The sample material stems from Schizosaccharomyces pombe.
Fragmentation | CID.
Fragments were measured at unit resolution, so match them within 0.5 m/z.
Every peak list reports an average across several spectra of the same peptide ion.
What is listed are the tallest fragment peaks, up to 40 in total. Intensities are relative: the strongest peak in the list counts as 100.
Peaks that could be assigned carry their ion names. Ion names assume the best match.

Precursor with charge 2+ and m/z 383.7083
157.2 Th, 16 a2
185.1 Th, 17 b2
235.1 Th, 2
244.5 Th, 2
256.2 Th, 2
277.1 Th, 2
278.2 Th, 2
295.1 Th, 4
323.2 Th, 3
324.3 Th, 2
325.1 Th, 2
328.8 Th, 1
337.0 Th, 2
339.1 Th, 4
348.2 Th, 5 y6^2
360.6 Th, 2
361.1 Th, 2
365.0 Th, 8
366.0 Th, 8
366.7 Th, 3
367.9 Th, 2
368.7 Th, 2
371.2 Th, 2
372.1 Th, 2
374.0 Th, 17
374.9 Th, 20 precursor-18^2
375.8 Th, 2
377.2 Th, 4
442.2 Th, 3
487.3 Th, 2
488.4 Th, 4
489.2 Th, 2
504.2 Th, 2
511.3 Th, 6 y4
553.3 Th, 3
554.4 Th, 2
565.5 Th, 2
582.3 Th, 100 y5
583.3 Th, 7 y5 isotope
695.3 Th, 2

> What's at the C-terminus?
Lysine, symbol K.

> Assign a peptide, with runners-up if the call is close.
- ALANSYK [very likely, 85%]